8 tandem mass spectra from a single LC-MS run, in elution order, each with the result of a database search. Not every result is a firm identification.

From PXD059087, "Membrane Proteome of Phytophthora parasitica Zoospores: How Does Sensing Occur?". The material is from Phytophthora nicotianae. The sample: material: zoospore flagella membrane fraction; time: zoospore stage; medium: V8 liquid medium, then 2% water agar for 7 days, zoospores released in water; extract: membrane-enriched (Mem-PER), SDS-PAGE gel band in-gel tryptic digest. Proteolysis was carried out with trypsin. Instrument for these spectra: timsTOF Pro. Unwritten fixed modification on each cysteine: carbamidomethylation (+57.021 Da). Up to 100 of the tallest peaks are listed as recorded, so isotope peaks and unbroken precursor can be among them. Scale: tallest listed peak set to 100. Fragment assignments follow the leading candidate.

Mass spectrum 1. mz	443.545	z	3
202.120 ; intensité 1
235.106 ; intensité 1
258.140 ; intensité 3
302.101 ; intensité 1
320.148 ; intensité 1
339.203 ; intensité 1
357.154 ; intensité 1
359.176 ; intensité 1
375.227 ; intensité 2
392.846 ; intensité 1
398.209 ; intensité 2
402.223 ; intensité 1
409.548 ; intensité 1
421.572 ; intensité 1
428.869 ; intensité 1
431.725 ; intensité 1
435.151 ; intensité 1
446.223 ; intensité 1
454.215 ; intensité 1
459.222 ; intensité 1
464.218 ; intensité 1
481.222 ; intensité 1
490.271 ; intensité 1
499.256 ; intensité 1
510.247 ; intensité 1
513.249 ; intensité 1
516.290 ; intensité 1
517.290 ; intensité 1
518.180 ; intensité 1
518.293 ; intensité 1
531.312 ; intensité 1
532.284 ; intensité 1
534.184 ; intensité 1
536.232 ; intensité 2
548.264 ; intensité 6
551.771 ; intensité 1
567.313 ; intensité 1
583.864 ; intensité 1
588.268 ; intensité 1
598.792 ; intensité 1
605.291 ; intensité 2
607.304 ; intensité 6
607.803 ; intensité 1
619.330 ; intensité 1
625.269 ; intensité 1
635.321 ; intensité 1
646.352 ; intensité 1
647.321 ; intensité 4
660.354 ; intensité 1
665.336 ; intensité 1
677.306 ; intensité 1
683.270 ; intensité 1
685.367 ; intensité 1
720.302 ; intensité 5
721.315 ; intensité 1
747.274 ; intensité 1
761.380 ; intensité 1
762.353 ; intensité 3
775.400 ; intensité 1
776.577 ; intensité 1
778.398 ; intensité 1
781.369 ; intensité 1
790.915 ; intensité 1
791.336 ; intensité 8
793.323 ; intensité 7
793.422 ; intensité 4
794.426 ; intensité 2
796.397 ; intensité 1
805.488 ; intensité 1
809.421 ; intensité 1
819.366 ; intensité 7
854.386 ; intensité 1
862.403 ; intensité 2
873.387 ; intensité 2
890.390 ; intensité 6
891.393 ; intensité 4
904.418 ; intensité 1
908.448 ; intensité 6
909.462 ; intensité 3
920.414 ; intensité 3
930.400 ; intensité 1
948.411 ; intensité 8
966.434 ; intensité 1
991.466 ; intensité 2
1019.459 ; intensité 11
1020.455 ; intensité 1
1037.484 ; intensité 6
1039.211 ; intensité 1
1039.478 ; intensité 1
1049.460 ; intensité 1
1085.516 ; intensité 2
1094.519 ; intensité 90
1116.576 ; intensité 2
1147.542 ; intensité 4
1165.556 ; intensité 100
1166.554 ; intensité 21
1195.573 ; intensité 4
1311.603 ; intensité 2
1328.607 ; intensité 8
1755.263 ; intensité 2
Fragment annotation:
b2: 235.106
y2-H2O: 258.140
int GED: 302.101
y3: 375.227
y7-NH3^2: 446.223
y8-H2O^2: 510.247
y5: 646.352
b6: 683.270
y6-H2O: 775.400
y6: 793.422
y6 iso1: 794.426
y7: 908.448
y8: 1037.484
y9: 1094.519
y10-H2O: 1147.542
y10: 1165.556
y10 iso1: 1166.554
Sequence: YAGEDFRDVEK (99%)
Mods: none
Monoisotopic mass: 1327.6044 Da
Matched intensity: 60%
Bond coverage: 7 of 10
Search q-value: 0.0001
Order not shown by the fragments: R7-D8, V9-K11

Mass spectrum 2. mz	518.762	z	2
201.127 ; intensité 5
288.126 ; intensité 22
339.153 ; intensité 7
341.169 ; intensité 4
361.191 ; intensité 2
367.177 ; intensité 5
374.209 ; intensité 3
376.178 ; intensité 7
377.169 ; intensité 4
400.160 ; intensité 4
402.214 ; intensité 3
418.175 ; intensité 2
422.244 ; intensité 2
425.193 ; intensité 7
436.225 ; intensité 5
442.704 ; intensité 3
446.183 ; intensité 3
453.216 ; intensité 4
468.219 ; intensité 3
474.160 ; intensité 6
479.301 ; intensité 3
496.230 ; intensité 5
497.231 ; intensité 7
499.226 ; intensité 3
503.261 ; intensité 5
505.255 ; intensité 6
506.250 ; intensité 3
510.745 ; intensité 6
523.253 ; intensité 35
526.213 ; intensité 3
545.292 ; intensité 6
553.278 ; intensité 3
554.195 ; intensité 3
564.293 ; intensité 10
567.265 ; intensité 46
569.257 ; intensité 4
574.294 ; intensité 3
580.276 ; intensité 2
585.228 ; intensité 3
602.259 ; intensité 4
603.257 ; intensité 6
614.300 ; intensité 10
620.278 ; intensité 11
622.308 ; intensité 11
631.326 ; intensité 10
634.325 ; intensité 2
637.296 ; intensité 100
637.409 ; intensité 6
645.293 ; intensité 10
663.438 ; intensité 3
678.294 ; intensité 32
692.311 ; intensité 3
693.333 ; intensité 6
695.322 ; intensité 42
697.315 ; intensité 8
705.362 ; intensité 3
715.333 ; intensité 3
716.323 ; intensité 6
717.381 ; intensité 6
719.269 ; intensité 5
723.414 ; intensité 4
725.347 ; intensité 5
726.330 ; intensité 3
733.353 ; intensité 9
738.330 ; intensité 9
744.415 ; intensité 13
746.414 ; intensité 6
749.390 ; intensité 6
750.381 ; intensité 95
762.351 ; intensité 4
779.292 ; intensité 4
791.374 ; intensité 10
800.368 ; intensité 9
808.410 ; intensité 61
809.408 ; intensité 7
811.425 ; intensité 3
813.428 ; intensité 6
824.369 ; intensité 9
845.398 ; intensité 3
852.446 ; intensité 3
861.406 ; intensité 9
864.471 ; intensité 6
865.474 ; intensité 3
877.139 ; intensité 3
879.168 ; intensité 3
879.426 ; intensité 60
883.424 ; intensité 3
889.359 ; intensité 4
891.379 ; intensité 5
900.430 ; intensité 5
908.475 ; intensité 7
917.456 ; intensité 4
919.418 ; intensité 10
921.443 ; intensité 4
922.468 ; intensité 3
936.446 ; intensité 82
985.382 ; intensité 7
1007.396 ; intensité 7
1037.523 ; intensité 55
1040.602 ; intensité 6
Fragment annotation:
a2: 201.127
y3-CH4SO: 361.191
y3: 425.193
y4: 496.230
y5: 567.265
y6-CH4SO: 631.326
y6-NH3: 678.294
y6: 695.322
y7-CH4SO: 744.415
y7-NH3: 791.374
y7: 808.410
y7 iso1: 809.408
Sequence: EVLQAAM(+15.99)MK (55%); EVLQAAMM(+15.99)K (45%)

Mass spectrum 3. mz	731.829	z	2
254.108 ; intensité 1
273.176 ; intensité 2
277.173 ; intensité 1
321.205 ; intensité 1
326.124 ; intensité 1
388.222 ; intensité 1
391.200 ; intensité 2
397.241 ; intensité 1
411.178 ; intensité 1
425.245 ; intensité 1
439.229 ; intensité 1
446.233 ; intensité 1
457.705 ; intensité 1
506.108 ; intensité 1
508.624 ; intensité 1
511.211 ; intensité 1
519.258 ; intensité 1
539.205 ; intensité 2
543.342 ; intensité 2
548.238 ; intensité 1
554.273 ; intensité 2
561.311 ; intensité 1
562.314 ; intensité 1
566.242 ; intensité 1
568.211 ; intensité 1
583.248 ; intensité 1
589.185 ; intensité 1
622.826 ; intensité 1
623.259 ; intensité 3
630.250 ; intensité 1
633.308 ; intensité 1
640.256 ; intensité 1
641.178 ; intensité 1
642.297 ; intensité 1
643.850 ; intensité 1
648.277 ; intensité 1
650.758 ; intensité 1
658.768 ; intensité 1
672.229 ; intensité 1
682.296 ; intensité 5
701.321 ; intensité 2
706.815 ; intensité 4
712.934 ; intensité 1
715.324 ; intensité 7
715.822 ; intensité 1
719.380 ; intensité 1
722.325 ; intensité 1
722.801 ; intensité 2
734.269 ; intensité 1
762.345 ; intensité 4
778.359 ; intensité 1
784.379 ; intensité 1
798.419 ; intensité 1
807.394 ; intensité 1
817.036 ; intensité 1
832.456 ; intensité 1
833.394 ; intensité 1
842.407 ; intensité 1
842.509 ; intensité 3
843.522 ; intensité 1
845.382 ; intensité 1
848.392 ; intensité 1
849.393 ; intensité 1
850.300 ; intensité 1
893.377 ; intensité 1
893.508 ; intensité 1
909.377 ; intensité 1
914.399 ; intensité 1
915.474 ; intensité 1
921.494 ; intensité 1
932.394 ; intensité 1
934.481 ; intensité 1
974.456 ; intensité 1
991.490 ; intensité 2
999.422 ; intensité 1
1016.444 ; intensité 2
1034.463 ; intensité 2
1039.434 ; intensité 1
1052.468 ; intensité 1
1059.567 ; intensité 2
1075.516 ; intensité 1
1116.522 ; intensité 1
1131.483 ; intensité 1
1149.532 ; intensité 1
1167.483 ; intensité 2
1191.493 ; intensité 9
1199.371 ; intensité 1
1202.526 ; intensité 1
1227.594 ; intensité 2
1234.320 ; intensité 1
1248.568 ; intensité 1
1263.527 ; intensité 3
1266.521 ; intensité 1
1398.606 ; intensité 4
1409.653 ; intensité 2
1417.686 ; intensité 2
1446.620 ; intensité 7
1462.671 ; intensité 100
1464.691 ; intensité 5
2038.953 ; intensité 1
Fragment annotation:
b4: 425.245
y11^2: 682.296
b6: 701.321
y6: 762.345
y7-CH4SO: 845.382
y7: 909.377
y9: 1167.483
b10: 1191.493
y10: 1266.521
Sequence: VPVEEM(+15.99)PDYDPR (90%)
Mods: oxidation on M6
Monoisotopic mass: 1461.6446 Da
Matched intensity: 10%
Bond coverage: 7 of 11
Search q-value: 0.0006
Order not shown by the fragments: P7-D10, P11-R12

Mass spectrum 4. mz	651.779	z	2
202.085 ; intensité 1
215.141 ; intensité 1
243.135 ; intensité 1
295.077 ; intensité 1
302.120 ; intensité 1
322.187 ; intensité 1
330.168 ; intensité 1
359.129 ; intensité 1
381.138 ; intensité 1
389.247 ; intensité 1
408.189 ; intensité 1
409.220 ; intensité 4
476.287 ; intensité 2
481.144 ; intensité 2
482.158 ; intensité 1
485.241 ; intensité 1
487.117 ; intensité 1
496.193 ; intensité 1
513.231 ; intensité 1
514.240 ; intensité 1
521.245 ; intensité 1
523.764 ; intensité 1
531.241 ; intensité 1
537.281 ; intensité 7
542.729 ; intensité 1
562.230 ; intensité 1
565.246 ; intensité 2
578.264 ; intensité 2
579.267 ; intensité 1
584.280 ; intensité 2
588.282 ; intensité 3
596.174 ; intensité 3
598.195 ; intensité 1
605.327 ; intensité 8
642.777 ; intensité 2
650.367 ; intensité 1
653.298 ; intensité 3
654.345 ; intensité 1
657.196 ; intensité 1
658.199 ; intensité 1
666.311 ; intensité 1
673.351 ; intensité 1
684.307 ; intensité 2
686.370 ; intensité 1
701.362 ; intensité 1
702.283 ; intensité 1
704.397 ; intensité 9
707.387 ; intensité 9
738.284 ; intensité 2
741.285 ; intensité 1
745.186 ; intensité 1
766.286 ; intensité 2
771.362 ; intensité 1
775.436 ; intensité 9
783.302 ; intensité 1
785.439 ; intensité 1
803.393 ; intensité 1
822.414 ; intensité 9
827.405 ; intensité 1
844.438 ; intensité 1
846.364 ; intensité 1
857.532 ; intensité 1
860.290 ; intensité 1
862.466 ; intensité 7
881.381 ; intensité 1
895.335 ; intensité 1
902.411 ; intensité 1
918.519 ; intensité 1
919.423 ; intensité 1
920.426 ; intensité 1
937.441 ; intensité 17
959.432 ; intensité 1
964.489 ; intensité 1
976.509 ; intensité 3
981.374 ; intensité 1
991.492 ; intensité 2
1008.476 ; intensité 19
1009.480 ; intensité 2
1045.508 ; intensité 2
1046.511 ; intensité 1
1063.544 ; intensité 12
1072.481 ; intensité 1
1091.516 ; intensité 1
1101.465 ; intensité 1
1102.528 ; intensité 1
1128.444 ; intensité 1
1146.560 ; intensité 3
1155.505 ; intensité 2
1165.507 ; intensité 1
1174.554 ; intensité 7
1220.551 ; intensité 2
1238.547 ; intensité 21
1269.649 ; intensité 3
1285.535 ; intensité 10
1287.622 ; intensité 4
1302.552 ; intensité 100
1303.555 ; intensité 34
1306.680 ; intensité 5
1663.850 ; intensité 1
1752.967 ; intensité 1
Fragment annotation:
b2: 295.077
b3-CH4SO: 302.120
y2: 322.187
y3: 409.220
b4: 481.144
y4: 537.281
y10^2: 578.264
b5: 596.174
parent-H2O^2: 642.777
b7-CH4SO: 702.283
y6: 707.387
a7: 738.284
b7: 766.286
y7: 822.414
y8-H2O: 919.423
y8-H2O iso1: 920.426
y8: 937.441
b9: 981.374
y9: 1008.476
y9 iso1: 1009.480
y10-CH4SO: 1091.516
b10: 1128.444
y10: 1155.505
parent: 1302.552
parent iso1: 1303.555
Sequence: M(+15.99)M(+15.99)ADDGLQSFR (99%)
Mods: oxidation on M1 and oxidation on M2
Monoisotopic mass: 1301.5380 Da
Matched intensity: 58%
Bond coverage: 9 of 10
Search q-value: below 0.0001
Taxon: Phytophthora nicotianae
Order not shown by the fragments: G6-L7

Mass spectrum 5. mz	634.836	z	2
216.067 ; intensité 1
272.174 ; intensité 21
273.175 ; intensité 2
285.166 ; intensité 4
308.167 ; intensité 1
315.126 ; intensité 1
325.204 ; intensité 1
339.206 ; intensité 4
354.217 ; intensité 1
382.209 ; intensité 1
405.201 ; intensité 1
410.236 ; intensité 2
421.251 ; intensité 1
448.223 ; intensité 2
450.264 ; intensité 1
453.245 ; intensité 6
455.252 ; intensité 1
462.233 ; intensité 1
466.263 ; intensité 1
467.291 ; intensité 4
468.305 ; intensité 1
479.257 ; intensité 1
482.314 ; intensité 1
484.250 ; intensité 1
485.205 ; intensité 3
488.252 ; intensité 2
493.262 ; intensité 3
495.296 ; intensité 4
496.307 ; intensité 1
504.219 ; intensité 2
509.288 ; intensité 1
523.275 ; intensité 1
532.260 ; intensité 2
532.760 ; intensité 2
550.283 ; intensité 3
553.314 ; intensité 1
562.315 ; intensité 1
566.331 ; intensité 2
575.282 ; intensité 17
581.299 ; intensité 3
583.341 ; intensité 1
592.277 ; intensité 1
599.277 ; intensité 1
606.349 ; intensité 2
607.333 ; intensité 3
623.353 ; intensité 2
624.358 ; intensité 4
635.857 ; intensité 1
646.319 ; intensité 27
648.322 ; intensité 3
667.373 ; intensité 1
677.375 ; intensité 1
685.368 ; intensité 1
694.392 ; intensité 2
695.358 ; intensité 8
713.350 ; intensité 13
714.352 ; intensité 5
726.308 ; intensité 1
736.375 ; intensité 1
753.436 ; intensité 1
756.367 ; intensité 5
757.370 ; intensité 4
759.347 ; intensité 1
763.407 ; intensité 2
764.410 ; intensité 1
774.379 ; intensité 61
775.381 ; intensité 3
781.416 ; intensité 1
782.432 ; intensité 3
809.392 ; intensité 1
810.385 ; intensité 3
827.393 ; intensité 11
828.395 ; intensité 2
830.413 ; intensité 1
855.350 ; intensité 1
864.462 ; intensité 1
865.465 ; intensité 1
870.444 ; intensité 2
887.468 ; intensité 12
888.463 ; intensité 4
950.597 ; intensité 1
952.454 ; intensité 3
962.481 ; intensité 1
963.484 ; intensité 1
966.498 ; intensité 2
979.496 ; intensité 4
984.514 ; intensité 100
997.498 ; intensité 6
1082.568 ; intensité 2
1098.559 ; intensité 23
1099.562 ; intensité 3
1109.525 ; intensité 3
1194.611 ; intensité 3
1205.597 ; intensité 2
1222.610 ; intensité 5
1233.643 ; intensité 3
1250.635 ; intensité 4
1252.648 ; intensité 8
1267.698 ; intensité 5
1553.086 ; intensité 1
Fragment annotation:
y2: 272.174
y2 iso1: 273.175
int PIQ: 339.206
a4: 354.217
b4: 382.209
int NPIQ: 453.245
y9-NH3^2: 484.250
y4: 488.252
b5: 495.296
y5: 575.282
b6: 623.353
y6: 646.319
b7-NH3: 677.375
b7: 694.392
y7-H2O: 756.367
y7-H2O iso1: 757.370
b8-H2O: 763.407
b8-H2O iso1: 764.410
y7: 774.379
y7 iso1: 775.381
b8: 781.416
b9-H2O: 864.462
b9-H2O iso1: 865.465
y8-NH3: 870.444
y8: 887.468
y9-H2O: 966.498
b10-H2O: 979.496
y9: 984.514
b10: 997.498
y10: 1098.559
y10 iso1: 1099.562
y11-NH3: 1194.611
Sequence: GINPIQASTDPR (99%)
Mods: none
Monoisotopic mass: 1267.6521 Da
Matched intensity: 67%
Bond coverage: 8 of 11
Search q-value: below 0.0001
Order not shown by the fragments: G1-I2, T9-D10, P11-R12

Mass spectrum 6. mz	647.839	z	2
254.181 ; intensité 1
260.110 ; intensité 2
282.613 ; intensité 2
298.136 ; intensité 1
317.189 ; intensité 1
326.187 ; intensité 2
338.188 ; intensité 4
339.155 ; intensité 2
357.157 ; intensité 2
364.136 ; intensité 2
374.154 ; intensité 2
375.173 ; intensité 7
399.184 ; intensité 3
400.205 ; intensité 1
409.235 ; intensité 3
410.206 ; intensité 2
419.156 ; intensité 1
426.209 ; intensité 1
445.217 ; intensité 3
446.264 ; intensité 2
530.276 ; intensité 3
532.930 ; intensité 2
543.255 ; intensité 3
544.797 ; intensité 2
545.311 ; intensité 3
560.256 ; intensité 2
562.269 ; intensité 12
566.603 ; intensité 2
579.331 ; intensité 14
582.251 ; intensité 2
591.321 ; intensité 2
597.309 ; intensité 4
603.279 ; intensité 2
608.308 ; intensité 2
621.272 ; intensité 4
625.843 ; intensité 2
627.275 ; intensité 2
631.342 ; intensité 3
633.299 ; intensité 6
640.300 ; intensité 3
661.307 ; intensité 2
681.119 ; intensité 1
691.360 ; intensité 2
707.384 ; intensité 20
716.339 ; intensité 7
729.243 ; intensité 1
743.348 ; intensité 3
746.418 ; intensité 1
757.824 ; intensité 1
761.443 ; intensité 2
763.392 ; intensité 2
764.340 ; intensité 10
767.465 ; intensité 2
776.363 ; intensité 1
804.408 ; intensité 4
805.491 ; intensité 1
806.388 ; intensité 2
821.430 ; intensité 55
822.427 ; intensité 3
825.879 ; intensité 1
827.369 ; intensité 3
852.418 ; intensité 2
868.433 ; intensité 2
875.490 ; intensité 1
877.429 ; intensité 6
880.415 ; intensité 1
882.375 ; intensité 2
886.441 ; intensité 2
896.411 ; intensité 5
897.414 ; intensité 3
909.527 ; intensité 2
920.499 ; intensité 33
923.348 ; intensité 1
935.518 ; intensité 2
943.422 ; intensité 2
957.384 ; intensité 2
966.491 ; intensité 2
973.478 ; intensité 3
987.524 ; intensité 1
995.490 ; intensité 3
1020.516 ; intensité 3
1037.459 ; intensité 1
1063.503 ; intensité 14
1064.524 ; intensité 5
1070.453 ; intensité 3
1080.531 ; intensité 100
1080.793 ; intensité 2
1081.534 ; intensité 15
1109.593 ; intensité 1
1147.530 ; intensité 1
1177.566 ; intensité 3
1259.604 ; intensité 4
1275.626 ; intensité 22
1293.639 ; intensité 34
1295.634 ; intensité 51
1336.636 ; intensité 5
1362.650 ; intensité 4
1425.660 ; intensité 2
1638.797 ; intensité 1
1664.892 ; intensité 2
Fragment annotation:
int CV: 260.110
y2: 338.188
b3-H2O: 357.157
int CVN: 374.154
b3: 375.173
y5: 579.331
y10^2: 597.309
y6: 707.384
b6: 716.339
y7-NH3: 804.408
y7: 821.430
y7 iso1: 822.427
b8-H2O: 868.433
b8: 886.441
y8: 920.499
y9-NH3: 1063.503
y9: 1080.531
y9 iso1: 1081.534
Sequence: TICVNQGLAYR (99%)
Mods: only the fixed ones
Monoisotopic mass: 1293.6500 Da
Matched intensity: 49%
Bond coverage: 8 of 10
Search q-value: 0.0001
Order not shown by the fragments: G7-L8, Y10-R11

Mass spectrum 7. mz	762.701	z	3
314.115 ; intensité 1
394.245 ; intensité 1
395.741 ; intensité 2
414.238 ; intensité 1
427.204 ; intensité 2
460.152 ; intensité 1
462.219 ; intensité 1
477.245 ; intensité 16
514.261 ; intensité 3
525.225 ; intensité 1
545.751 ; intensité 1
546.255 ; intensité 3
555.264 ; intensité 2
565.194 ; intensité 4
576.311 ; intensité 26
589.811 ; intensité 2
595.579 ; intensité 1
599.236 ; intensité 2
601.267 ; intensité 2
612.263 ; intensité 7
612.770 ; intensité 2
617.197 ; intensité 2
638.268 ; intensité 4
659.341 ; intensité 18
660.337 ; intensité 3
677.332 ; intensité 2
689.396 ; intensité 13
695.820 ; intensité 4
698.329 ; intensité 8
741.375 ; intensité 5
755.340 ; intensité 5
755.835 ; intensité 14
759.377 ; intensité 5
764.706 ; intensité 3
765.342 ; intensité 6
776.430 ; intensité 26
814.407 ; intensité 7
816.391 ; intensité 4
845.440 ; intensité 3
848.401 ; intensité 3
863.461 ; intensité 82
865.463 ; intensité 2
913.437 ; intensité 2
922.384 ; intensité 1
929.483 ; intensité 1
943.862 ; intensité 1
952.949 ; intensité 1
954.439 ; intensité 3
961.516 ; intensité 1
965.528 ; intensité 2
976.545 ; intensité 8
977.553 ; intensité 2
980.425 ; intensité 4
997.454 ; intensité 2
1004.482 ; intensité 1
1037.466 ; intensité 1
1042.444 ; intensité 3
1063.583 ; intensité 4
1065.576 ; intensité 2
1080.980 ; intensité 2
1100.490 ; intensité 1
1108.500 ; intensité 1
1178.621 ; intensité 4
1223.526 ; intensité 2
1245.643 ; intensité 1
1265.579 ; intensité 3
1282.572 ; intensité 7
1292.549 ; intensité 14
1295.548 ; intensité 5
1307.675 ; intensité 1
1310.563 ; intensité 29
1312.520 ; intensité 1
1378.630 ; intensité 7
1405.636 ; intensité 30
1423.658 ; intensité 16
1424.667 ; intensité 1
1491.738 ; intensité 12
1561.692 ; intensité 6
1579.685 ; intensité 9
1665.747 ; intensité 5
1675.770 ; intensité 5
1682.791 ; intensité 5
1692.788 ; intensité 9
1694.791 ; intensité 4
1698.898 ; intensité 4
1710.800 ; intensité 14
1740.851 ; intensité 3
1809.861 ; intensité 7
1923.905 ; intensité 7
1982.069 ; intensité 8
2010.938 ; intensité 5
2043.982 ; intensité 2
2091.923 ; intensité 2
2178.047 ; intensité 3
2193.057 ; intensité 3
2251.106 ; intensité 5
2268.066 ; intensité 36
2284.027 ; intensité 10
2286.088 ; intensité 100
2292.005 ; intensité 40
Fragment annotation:
int SLVN: 414.238
y4: 477.245
b11-H2O^2: 545.751
b6: 546.255
y5: 576.311
y11^2: 589.811
b12^2: 612.263
b12^2 iso1: 612.770
b7: 659.341
y6: 689.396
parent-CH4SO^3: 741.375
b15^2: 755.835
y7: 776.430
y8-H2O: 845.440
y8: 863.461
y9: 976.545
y9 iso1: 977.553
b20-NH3^2: 997.454
y10: 1063.583
b11: 1108.500
y11: 1178.621
b12: 1223.526
a13: 1282.572
b13-H2O: 1292.549
b13: 1310.563
b14-H2O: 1405.636
b14: 1423.658
b14 iso1: 1424.667
b16-H2O: 1579.685
a17: 1682.791
b17-H2O: 1692.788
b17: 1710.800
y16: 1740.851
b18: 1809.861
b19: 1923.905
b20: 2010.938
parent: 2286.088
Sequence: DKGSSALSSM(+15.99)QDSISSLVNSTR (99%)
Mods: oxidation on M10
Monoisotopic mass: 2285.0805 Da
Matched intensity: 65%
Bond coverage: 12 of 21
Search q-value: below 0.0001
Order not shown by the fragments: D1-A6, S8-Q11, T21-R22

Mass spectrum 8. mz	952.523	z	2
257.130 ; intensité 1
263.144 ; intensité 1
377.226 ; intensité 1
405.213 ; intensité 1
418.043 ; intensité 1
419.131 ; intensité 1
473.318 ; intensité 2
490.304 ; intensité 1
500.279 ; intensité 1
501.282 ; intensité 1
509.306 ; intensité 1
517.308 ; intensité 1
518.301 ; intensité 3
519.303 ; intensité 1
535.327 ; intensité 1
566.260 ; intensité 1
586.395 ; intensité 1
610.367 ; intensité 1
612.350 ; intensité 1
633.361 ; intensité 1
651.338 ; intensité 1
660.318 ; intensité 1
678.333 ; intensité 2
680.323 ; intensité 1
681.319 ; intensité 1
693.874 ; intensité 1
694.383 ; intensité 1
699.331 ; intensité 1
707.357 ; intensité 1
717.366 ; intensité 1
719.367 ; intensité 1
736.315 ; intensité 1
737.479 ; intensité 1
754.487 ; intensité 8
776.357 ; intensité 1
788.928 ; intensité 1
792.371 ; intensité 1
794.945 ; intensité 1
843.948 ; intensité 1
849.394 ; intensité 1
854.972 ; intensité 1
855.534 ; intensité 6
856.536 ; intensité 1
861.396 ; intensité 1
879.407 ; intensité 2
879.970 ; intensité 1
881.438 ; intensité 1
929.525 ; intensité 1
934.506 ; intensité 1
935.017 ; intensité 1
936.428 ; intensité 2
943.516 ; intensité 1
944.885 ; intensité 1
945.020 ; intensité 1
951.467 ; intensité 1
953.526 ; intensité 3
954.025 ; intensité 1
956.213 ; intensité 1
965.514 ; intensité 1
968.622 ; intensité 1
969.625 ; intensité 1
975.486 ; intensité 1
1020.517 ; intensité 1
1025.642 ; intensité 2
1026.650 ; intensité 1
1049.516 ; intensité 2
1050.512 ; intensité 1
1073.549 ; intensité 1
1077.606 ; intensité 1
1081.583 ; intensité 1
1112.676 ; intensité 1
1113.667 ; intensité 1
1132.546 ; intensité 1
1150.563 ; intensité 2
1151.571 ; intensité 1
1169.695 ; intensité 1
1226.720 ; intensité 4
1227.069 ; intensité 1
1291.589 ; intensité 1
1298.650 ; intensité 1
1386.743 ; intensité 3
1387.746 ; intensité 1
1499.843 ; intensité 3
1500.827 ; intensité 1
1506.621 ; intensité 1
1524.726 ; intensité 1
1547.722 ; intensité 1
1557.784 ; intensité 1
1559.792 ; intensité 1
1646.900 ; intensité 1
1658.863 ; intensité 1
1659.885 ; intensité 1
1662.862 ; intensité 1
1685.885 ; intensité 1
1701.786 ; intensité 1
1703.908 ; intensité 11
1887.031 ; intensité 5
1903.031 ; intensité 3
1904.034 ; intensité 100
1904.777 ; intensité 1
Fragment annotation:
b4: 405.213
a5: 490.304
b5: 518.301
b5 iso1: 519.303
y5: 586.395
b6-H2O: 660.318
b6: 678.333
y14^2: 693.874
y7: 754.487
b8: 792.371
y17-NH3^2: 843.948
y8: 855.534
y8 iso1: 856.536
b9-H2O: 861.396
b9: 879.407
b10: 936.428
parent-H2O^2: 943.516
y9: 968.622
y9 iso1: 969.625
y10: 1025.642
y10 iso1: 1026.650
b11: 1049.516
b11 iso1: 1050.512
y11: 1112.676
b12-H2O: 1132.546
b12: 1150.563
b12 iso1: 1151.571
y12: 1169.695
y13: 1226.720
y14: 1386.743
y14 iso1: 1387.746
y15: 1499.843
b16: 1559.792
y16: 1646.900
b17: 1658.863
parent: 1904.034
Sequence: SIGFLCGGSGITPALQVVK (99%)
Mods: only the fixed ones
Monoisotopic mass: 1903.0237 Da
Matched intensity: 76%
Bond coverage: 13 of 18
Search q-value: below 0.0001
Order not shown by the fragments: S1-G3, P13-A14, L15-Q16, V18-K19